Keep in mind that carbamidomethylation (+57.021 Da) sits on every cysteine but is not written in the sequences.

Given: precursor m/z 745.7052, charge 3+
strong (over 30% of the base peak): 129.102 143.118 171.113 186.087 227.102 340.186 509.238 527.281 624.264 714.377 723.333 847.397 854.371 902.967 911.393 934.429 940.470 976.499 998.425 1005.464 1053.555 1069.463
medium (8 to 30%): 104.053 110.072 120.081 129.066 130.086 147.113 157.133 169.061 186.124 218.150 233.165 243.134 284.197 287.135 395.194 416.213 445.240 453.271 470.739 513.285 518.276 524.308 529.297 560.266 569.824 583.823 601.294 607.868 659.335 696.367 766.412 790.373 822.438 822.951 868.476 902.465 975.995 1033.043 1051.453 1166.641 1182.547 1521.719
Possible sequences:
- GQTEGKIPELLASGMVDNM[Oxidation]TK | secure
Mods: oxidation on M19; Elemental formula: C93H159N25O34S2; Precursor error: +0.7 ppm; Matched intensity: 77%; Backbone bonds with an ion: 15 of 20; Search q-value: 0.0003; From protein: Leukocyte elastase inhibitor (SERPINB1, P30740); Residues: 138-158; Order not shown by the fragments: G1-Q2, E4-K6, P8-E9, M19-T20
Peak identities: [(104.053, "immonium M"), (129.102, "y1-H2O"), (130.086, "y1-NH3"), (147.113, "y1"), (169.061, "b2-NH3"), (186.087, "b2"), (186.124, "int. GK"), (227.102, "int. PE"), (243.134, "int. EL"), (287.135, "b3"), (340.186, "int. IPE"), (395.194, "y3"), (416.213, "int. TEGK"), (445.240, "y4-CH4SO"), (453.271, "int. IPEL"), (470.739, "b9^2"), (509.238, "y4"), (518.276, "b10-H2O^2"), (524.308, "int. PELLA"), (527.281, "b10^2"), (560.266, "y5-CH4SO"), (583.823, "b11^2"), (601.294, "b6"), (624.264, "y5"), (659.335, "y6-CH4SO"), (696.367, "b7-H2O"), (714.377, "b7"), (723.333, "y6"), (790.373, "y7-CH4SO"), (847.397, "y8-CH4SO"), (854.371, "y7"), (911.393, "y8"), (934.429, "y9-CH4SO"), (940.470, "b9"), (998.425, "y9"), (1005.464, "y10-CH4SO"), (1051.453, "y10-H2O"), (1053.555, "b10"), (1069.463, "y10"), (1166.641, "b11"), (1182.547, "y11"), (1521.719, "y14")]

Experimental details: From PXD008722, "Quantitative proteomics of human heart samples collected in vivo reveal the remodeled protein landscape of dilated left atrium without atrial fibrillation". The analysed material came from Homo sapiens. Sample conditions: material: right atrium biopsy; clinical group: mitral valve regurgitation; fraction: 11. Protease: trypsin. How were the spectra acquired? On Q Exactive, using HCD.